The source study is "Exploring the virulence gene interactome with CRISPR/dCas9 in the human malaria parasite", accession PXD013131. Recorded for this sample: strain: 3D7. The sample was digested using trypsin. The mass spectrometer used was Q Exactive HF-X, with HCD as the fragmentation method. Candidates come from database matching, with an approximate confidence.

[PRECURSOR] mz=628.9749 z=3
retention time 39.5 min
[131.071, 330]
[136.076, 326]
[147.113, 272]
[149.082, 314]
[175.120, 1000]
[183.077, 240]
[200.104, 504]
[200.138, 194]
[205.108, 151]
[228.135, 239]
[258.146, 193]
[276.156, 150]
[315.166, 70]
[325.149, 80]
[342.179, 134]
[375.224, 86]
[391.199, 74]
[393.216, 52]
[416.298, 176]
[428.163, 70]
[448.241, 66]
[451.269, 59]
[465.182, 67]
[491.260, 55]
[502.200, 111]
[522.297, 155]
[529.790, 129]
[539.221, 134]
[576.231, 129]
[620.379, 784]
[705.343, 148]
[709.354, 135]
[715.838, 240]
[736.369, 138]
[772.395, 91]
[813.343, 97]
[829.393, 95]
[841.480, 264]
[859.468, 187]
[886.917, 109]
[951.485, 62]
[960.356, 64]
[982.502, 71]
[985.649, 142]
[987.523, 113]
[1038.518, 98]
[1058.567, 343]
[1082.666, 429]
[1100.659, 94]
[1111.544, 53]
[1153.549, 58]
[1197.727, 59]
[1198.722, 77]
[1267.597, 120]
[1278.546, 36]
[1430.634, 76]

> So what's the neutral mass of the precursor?
In daltons, 1883.903, from (m/z − 1.00728) × 3.

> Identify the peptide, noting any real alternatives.
INNLYNDSNKEEYIR, confident

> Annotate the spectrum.
175.120 y1 | 451.269 y3 | 709.354 y5 | 951.485 y7 | 1038.518 y8 | 1153.549 y9 | 1267.597 y10 | 1430.634 y11 | 715.838 y11²⁺ | 829.393 y13²⁺ | 228.135 b2 | 342.179 b3 | 325.149 b3-NH3 | 200.138 a2 | 391.199 internal NLY | 136.076 immonium Y